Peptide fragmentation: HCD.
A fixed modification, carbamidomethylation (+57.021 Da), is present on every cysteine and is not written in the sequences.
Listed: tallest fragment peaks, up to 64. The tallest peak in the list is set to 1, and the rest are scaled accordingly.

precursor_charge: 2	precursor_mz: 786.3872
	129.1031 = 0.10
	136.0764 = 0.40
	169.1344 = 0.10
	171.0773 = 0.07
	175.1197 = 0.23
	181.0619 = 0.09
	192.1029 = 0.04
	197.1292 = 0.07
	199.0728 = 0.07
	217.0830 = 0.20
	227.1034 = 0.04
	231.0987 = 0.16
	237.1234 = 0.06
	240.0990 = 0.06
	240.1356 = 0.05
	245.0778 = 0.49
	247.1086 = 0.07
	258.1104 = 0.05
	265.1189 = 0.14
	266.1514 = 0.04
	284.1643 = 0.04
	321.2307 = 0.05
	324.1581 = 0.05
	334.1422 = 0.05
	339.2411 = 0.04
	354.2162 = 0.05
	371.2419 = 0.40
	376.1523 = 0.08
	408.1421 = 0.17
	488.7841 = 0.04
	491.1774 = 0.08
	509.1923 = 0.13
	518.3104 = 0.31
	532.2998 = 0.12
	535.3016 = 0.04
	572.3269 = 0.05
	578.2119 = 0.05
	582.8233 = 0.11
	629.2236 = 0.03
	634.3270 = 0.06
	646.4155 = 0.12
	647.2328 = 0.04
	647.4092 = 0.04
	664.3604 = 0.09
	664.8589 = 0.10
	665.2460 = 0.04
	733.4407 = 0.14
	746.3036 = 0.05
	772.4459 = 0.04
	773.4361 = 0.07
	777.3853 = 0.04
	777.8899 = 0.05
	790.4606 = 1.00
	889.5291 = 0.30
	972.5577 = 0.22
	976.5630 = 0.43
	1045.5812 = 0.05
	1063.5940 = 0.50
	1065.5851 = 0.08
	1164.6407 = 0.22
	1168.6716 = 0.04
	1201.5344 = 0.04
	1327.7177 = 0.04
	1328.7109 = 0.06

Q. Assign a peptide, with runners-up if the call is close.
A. DEYTSSVGSKFPVR
Match confidence: 0.90
Competing matches: n/a

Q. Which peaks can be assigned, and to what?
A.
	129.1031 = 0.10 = ?
	136.0764 = 0.40 = Y immonium
	169.1344 = 0.10 = internal-PV-CO
	171.0773 = 0.07 = ?
	175.1197 = 0.23 = y1
	181.0619 = 0.09 = ?
	192.1029 = 0.04 = ?
	197.1292 = 0.07 = internal-PV
	199.0728 = 0.07 = ?
	217.0830 = 0.20 = a2
	227.1034 = 0.04 = ?
	231.0987 = 0.16 = ?
	237.1234 = 0.06 = internal-YT-CO
	240.0990 = 0.06 = ?
	240.1356 = 0.05 = ?
	245.0778 = 0.49 = b2
	247.1086 = 0.07 = internal-YT-H2O
	258.1104 = 0.05 = ?
	265.1189 = 0.14 = internal-YT
	266.1514 = 0.04 = ?
	284.1643 = 0.04 = ?
	321.2307 = 0.05 = ?
	324.1581 = 0.05 = ?
	334.1422 = 0.05 = ?
	339.2411 = 0.04 = ?
	354.2162 = 0.05 = y3-NH3
	371.2419 = 0.40 = y3
	376.1523 = 0.08 = ?
	408.1421 = 0.17 = b3
	488.7841 = 0.04 = y9(2+)
	491.1774 = 0.08 = b4-H2O
	509.1923 = 0.13 = b4
	518.3104 = 0.31 = y4
	532.2998 = 0.12 = y10(2+)
	535.3016 = 0.04 = ?
	572.3269 = 0.05 = ?
	578.2119 = 0.05 = b5-H2O
	582.8233 = 0.11 = y11(2+)
	629.2236 = 0.03 = ?
	634.3270 = 0.06 = ?
	646.4155 = 0.12 = ?
	647.2328 = 0.04 = ?
	647.4092 = 0.04 = ?
	664.3604 = 0.09 = y12(2+)
	664.8589 = 0.10 = y12(2+) 13C
	665.2460 = 0.04 = b6-H2O
	733.4407 = 0.14 = y6
	746.3036 = 0.05 = ?
	772.4459 = 0.04 = y7-H2O
	773.4361 = 0.07 = y7-NH3
	777.3853 = 0.04 = parent-H2O(2+)
	777.8899 = 0.05 = parent-H2O(2+) 13C
	790.4606 = 1.00 = y7
	889.5291 = 0.30 = y8
	972.5577 = 0.22 = ?
	976.5630 = 0.43 = y9
	1045.5812 = 0.05 = y10-H2O
	1063.5940 = 0.50 = y10
	1065.5851 = 0.08 = ?
	1164.6407 = 0.22 = y11
	1168.6716 = 0.04 = ?
	1201.5344 = 0.04 = b11
	1327.7177 = 0.04 = y12
	1328.7109 = 0.06 = y12 13C

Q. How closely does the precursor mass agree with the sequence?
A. Calculation gives m/z 786.3886, hence an error of -1.8 ppm.

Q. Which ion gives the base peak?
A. m/z 790.4606 is y7: the last 7 residues (GSKFPVR), charge 1+.

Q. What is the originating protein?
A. Tyrosine-protein kinase BTK (BTK, Q06187), residues 549 to 562.